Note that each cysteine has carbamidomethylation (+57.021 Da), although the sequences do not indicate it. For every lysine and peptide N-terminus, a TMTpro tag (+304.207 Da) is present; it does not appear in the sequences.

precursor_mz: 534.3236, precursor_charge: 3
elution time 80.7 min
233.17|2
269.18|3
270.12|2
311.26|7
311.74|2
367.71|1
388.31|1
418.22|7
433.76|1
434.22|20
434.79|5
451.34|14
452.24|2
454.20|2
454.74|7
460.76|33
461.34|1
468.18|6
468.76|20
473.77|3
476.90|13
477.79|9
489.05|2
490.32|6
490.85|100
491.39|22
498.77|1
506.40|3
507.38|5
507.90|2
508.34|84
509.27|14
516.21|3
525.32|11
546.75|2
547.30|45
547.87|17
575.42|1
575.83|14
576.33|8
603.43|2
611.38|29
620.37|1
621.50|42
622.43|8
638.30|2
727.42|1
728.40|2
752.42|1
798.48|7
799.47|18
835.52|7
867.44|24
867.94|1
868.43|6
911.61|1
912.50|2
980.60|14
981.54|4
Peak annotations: 311.26 y3(2+), 434.22 b5(2+) or y1-NH3, 451.34 y1, 452.24 y1 iso1, 490.32 y2-H2O, 490.85 b6(2+), 508.34 y2, 509.27 y2 iso1, 547.30 b7(2+), 575.83 b8(2+), 611.38 y8-H2O(2+), 621.50 y3, 622.43 y3 iso1, 752.42 b4, 867.44 b5, 980.60 b6, 981.54 b6 iso1
Top candidate: GIYNDILGK, 98%
Calculated monoisotopic mass: 1599.9481 Da; Mass error: +0.5 ppm; Cleavages seen: 5 of 8; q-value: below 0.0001; Protein's organism: Streptomyces formicae; Measured neutral mass: 1599.949 Da; Residues the ladder does not order: G1-N4

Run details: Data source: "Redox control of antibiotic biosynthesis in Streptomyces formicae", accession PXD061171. Sample origin: Streptomyces formicae. The sample: material: whole-cell biomass; medium: SFM agar; time: 5 days growth. The enzyme used for digestion was trypsin. The spectra come from Orbitrap Eclipse, and fragmentation was by CID. Fragment masses are of low resolution, good to about 0.5 m/z.